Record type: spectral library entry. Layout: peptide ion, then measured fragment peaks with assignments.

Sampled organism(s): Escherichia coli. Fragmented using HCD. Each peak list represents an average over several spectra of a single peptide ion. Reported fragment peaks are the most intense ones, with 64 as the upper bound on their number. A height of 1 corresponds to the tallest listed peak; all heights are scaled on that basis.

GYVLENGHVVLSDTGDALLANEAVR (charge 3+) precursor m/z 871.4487
- 179.05 (0.04),
- 185.16 (0.04) [VL-CO internal],
- 193.10 (0.25) [a2],
- 199.18 (0.06) [LL-CO internal],
- 213.16 (0.05) [VL internal],
- 217.08 (0.05) [DT internal],
- 221.09 (0.27) [b2],
- 227.18 (0.11) [LL internal],
- 274.19 (0.08) [y2],
- 275.14 (0.05),
- 276.10 (0.41),
- 301.77 (0.07),
- 304.11 (0.04) [SDT internal],
- 312.23 (0.06) [VVL internal],
- 320.16 (0.26) [b3],
- 326.24 (0.21),
- 333.12 (0.34),
- 345.14 (0.04) [TGDA internal],
- 345.22 (0.13) [y3],
- 383.26 (0.04),
- 389.13 (0.06) [DTGD internal],
- 397.32 (0.06),
- 425.31 (0.25),
- 426.31 (0.27),
- 433.24 (0.04) [b4],
- 439.33 (0.08),
- 440.33 (0.08),
- 446.21 (0.17),
- 458.15 (0.06),
- 474.27 (0.07) [y4],
- 476.16 (0.10),
- 482.33 (0.07),
- 483.34 (0.09),
- 496.35 (0.05),
- 497.35 (0.07),
- 511.40 (0.04),
- 537.24 (0.03),
- 538.40 (0.06),
- 539.40 (0.10),
- 545.28 (0.05),
- 546.28 (0.07),
- 547.20 (0.05),
- 588.31 (0.38) [y5],
- 589.25 (0.06),
- 596.42 (0.08),
- 636.31 (0.04),
- 659.35 (1.00) [y6],
- 750.40 (0.04),
- 772.43 (0.97) [y7],
- 862.48 (0.04),
- 885.51 (0.41) [y8],
- 956.55 (0.17) [y9],
- 969.48 (0.14) [b9],
- 1068.55 (0.24) [b10],
- 1071.58 (0.11) [y10],
- 1128.60 (0.15) [y11],
- 1181.63 (0.20) [b11],
- 1224.55 (0.04),
- 1229.65 (0.05) [y12],
- 1268.66 (0.05) [b12],
- 1337.63 (0.04),
- 1383.69 (0.06) [b13],
- 1431.71 (0.05) [y14],
- 1727.82 (0.05) [b17]
Match probability: 99%

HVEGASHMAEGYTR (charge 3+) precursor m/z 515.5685
- 110.07 (1.00) [immonium H],
- 129.10 (0.19),
- 130.09 (0.06),
- 136.08 (0.05) [immonium Y],
- 138.07 (0.04),
- 147.11 (0.12),
- 157.13 (0.03),
- 158.09 (0.04) [y1-NH3],
- 164.12 (0.06),
- 175.12 (0.19) [y1],
- 185.13 (0.04),
- 197.10 (0.03) [SH-CO internal],
- 201.12 (0.03),
- 209.14 (0.31) [a2],
- 225.10 (0.03) [SH internal],
- 237.13 (0.23) [b2],
- 259.14 (0.04) [y2-NH3],
- 272.17 (0.02),
- 336.66 (0.03),
- 341.25 (0.05),
- 345.67 (0.21),
- 348.17 (0.05) [b3-H2O],
- 350.66 (0.08) [b7-H2O²⁺],
- 359.67 (0.27) [b7²⁺],
- 425.19 (0.05) [b8²⁺],
- 464.19 (0.03),
- 482.20 (0.03),
- 482.72 (0.06) [y8²⁺],
- 494.23 (0.05) [b5],
- 496.25 (0.19) [y4],
- 544.28 (0.07),
- 553.27 (0.03) [a6],
- 563.26 (0.11) [b6-H2O],
- 581.27 (0.19) [b6],
- 590.27 (0.04) [y11²⁺],
- 625.29 (0.16) [y5],
- 645.78 (0.06) [y12-H2O²⁺],
- 654.79 (0.07) [y12²⁺],
- 696.33 (0.44) [y6],
- 700.32 (0.03) [b7-H2O],
- 704.32 (0.04) [y13²⁺],
- 718.33 (0.05) [b7],
- 827.37 (0.30) [y7],
- 964.43 (0.04) [y8]
Match probability: 99%

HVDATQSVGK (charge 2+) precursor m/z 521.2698
- 72.08 (0.22) [immonium V],
- 74.06 (0.03) [immonium T],
- 81.03 (0.02),
- 83.06 (0.02),
- 84.05 (0.07) [immonium Q-NH3],
- 84.08 (0.23) [immonium K-NH3],
- 86.10 (0.14),
- 97.03 (0.25),
- 101.07 (0.04) [immonium Q],
- 101.11 (0.02) [immonium K],
- 102.06 (0.03),
- 110.07 (1.00) [immonium H],
- 112.05 (0.12),
- 112.09 (0.03),
- 129.07 (0.02),
- 129.10 (0.29) [y1-H2O],
- 130.09 (0.12) [y1-NH3],
- 136.06 (0.20),
- 136.08 (0.03),
- 138.07 (0.09),
- 147.11 (0.19) [y1],
- 152.06 (0.12),
- 164.12 (0.06),
- 166.06 (0.02),
- 167.06 (0.04),
- 173.09 (0.02) [AT internal],
- 173.13 (0.02),
- 175.12 (0.12),
- 186.12 (0.09) [y2-H2O],
- 187.11 (0.03) [y2-NH3],
- 192.11 (0.02),
- 198.09 (0.02),
- 204.13 (0.36) [y2],
- 209.14 (0.64) [a2],
- 237.13 (0.39) [b2],
- 246.16 (0.07),
- 299.06 (0.08),
- 301.06 (0.08),
- 303.20 (0.08) [y3],
- 317.65 (0.03) [b6-H2O²⁺],
- 334.15 (0.04) [b3-H2O],
- 346.97 (0.02),
- 352.16 (0.06) [b3],
- 361.17 (0.05) [b7-H2O²⁺],
- 370.17 (0.03) [b7²⁺],
- 390.24 (0.10) [y4],
- 417.04 (0.02),
- 423.20 (0.05) [b4],
- 485.20 (0.04),
- 503.21 (0.03),
- 506.24 (0.04) [b5-H2O],
- 512.27 (0.03) [precursor-H2O²⁺],
- 518.29 (0.02) [y5],
- 524.25 (0.04) [b5],
- 584.27 (0.03),
- 619.34 (0.03) [y6],
- 634.29 (0.02) [b6-H2O],
- 652.31 (0.06) [b6],
- 690.38 (0.05) [y7],
- 721.33 (0.09) [b7-H2O],
- 739.34 (0.08) [b7],
- 805.41 (0.24) [y8],
- 820.40 (0.03) [b8-H2O],
- 904.48 (0.08) [y9]
Match probability: 99%

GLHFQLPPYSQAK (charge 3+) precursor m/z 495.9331
- 104.05 (0.18),
- 110.07 (0.74) [immonium H],
- 120.08 (1.00) [immonium F],
- 129.10 (0.50) [y1-H2O],
- 130.07 (0.15),
- 130.09 (0.19) [y1-NH3],
- 136.08 (0.84) [immonium Y],
- 141.07 (0.09),
- 143.12 (0.49) [a2],
- 145.10 (0.11),
- 147.11 (0.33) [y1],
- 155.08 (0.15),
- 157.13 (0.10),
- 159.08 (0.13),
- 159.09 (0.20),
- 159.11 (0.11),
- 171.11 (0.13) [b2],
- 171.15 (0.10),
- 173.09 (0.38),
- 173.13 (0.11),
- 175.12 (0.39),
- 185.16 (0.22),
- 186.09 (0.46),
- 186.12 (0.10),
- 187.07 (0.11),
- 187.11 (0.10),
- 187.14 (0.11),
- 199.14 (0.11),
- 199.18 (0.15),
- 201.09 (0.23),
- 201.12 (0.17) [y2-NH3],
- 204.13 (0.10),
- 213.16 (0.11),
- 221.13 (0.18),
- 233.16 (0.26),
- 244.17 (0.23),
- 251.15 (0.12) [LH internal],
- 261.16 (0.13),
- 288.20 (0.13),
- 308.17 (0.21) [b3],
- 322.19 (0.10),
- 326.18 (0.13),
- 340.68 (0.12),
- 347.18 (0.11) [y6²⁺],
- 395.71 (0.21) [y7²⁺],
- 404.23 (0.33),
- 414.21 (0.09),
- 433.24 (0.15) [y4],
- 443.24 (0.17),
- 472.27 (0.10),
- 517.31 (0.11),
- 521.27 (0.10),
- 583.30 (0.24) [b5],
- 596.30 (0.13) [y5],
- 618.36 (0.11),
- 680.36 (0.10),
- 687.38 (0.14),
- 693.36 (0.52) [y6],
- 696.38 (0.16) [b6],
- 730.41 (0.15),
- 779.44 (0.10),
- 790.42 (0.24),
- 800.47 (0.12),
- 963.53 (0.11)
Match probability: 99%

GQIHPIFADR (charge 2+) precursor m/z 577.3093
- 101.07 (0.04) [immonium Q],
- 104.05 (0.10),
- 110.07 (0.69) [immonium H],
- 112.09 (0.03) [immonium R-NH3],
- 115.09 (0.07),
- 120.08 (0.09) [immonium F],
- 129.07 (0.04),
- 129.10 (0.25),
- 130.09 (0.04),
- 136.08 (0.11),
- 141.07 (0.03),
- 147.11 (0.08),
- 157.13 (0.06),
- 158.09 (0.04) [a2],
- 166.06 (0.05),
- 169.06 (0.08) [b2-NH3],
- 169.13 (0.04),
- 175.12 (0.36) [y1],
- 183.15 (0.06) [PI-CO internal],
- 185.13 (0.06),
- 186.09 (0.47) [b2],
- 197.13 (0.03),
- 211.14 (0.05) [PI internal],
- 223.15 (0.09) [IH-CO internal],
- 234.12 (0.04),
- 235.12 (0.04) [HP internal],
- 241.16 (0.02),
- 242.15 (0.03) [QI internal],
- 244.09 (0.05),
- 244.16 (0.05),
- 251.15 (0.09) [IH internal],
- 259.18 (0.06),
- 273.12 (0.02) [y2-NH3],
- 278.12 (0.02),
- 299.17 (0.05) [b3],
- 358.21 (0.02) [PIF internal],
- 359.70 (0.07) [y6²⁺],
- 361.18 (0.02) [y3],
- 391.21 (0.06),
- 408.23 (0.14) [a4],
- 419.22 (0.13),
- 428.23 (0.19) [y7²⁺],
- 436.23 (0.17) [b4],
- 508.25 (0.06) [y4],
- 540.29 (0.02) [y9-NH3²⁺],
- 544.28 (0.02) [PIFAD internal],
- 621.34 (0.06) [y5],
- 700.37 (0.02) [y6-H2O],
- 701.36 (0.03) [y6-NH3],
- 718.39 (1.00) [y6],
- 855.44 (0.19) [y7],
- 968.53 (0.06) [y8]
Match probability: 99%

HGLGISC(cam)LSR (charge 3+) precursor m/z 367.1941
- 84.05 (0.03),
- 84.08 (0.16),
- 86.09 (0.05),
- 86.10 (1.00) [immonium L/I],
- 86.11 (0.03),
- 88.04 (0.04),
- 102.06 (0.03),
- 104.05 (0.04),
- 105.07 (0.04),
- 110.07 (0.20) [immonium H],
- 112.09 (0.02) [immonium R-NH3],
- 115.09 (0.04),
- 116.02 (0.03),
- 120.08 (0.18),
- 129.10 (0.18),
- 130.09 (0.06),
- 133.04 (0.05) [immonium C(cam)],
- 136.08 (0.26),
- 143.12 (0.04),
- 147.11 (0.13),
- 158.09 (0.04) [y1-NH3],
- 169.13 (0.02),
- 175.12 (0.16) [y1],
- 177.07 (0.02),
- 195.09 (0.07) [b2],
- 197.13 (0.03),
- 199.18 (0.22),
- 205.06 (0.05),
- 226.16 (0.03),
- 227.18 (0.04),
- 229.12 (0.09),
- 232.14 (0.05),
- 251.10 (0.07),
- 254.15 (0.03),
- 260.20 (0.04),
- 262.15 (0.09) [y2],
- 278.15 (0.17),
- 286.18 (0.03),
- 288.20 (0.06),
- 290.16 (0.03) [b3-H2O],
- 308.17 (0.02) [b3],
- 312.16 (0.04),
- 317.64 (0.02),
- 318.15 (0.04),
- 322.19 (0.03),
- 335.21 (0.09),
- 345.23 (0.05),
- 365.19 (0.13) [b4],
- 375.24 (0.10) [y3],
- 389.19 (0.05),
- 407.20 (0.03),
- 416.26 (0.17),
- 425.21 (0.02),
- 450.28 (0.03) [a5],
- 478.28 (0.04) [b5],
- 506.27 (0.13),
- 529.35 (0.03),
- 535.27 (0.05) [y4],
- 556.38 (0.03),
- 571.35 (0.03),
- 586.37 (0.05),
- 596.35 (0.09),
- 619.35 (0.04),
- 622.30 (0.04) [y5]
Match probability: 99%